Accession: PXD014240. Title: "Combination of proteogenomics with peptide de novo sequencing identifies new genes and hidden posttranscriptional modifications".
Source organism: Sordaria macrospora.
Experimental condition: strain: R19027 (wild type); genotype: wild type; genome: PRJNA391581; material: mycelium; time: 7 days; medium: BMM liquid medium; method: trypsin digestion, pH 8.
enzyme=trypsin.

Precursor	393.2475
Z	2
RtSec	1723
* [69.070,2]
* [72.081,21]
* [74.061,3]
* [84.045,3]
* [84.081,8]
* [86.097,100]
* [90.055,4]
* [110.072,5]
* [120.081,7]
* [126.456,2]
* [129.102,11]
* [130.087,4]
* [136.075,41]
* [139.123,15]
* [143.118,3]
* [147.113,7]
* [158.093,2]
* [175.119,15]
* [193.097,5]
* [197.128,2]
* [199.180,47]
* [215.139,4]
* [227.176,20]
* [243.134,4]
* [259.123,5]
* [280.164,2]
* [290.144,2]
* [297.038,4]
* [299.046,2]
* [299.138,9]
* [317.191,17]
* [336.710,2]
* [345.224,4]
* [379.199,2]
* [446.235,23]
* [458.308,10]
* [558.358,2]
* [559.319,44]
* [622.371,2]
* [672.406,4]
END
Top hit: LLIEAAR (0.80) or IILEAAR (0.15)
The sequence fits with Ile and with Leu.
Measured neutral mass: 784.480 Da
Explained peaks (best match): 84.045 E-H2O immonium | 86.097 L/I immonium | 158.093 y(1)-NH3 | 175.119 y(1) | 199.180 a(2) | 215.139 int. IE-CO | 227.176 b(2) | 243.134 int. IE | 280.164 y(5)²⁺ | 317.191 y(3) | 446.235 y(4) | 559.319 y(5) | 672.406 y(6)